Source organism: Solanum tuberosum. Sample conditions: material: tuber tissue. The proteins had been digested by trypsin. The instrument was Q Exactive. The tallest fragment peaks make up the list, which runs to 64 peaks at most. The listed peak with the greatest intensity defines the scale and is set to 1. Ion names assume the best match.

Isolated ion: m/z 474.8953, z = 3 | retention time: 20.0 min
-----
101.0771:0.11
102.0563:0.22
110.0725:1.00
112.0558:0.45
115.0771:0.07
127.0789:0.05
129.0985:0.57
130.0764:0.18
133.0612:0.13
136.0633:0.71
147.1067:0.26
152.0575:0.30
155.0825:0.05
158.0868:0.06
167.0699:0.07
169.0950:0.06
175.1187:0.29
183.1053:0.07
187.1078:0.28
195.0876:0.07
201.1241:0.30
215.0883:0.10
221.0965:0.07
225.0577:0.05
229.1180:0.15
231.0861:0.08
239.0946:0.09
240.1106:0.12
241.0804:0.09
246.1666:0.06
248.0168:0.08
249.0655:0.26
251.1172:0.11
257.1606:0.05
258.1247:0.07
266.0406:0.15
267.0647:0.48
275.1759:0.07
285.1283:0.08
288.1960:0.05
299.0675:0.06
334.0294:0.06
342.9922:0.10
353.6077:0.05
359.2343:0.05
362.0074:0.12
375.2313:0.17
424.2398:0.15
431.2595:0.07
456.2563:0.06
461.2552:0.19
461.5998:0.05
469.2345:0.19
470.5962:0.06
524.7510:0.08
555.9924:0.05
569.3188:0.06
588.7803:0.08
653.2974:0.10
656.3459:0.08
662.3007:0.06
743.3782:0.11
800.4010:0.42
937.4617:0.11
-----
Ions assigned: 175.1187 is y1 | 375.2313 is y3 | 569.3188 is y5 | 656.3459 is y6 | 743.3782 is y7 | 800.4010 is y8 | 937.4617 is y9 | 469.2345 is y9++ | 662.3007 is y12++ | 229.1180 is b2 | 524.7510 is y10-NH3++ | 588.7803 is y11-H2O++ | 653.2974 is y12-H2O++ | 201.1241 is a2 | 102.0563 is imm E | 110.0725 is imm H
Putative peptide: VEEQHGSSGHSLR
Probability: 0.99
PTMs: none; Formula: C57H91N21O22; Calculated mass: 1421.6648 Da; Mass error: -0.5 ppm; Intensity explained: 34%; Bond coverage: 9 of 12; Precursor neutral mass: 1421.664 Da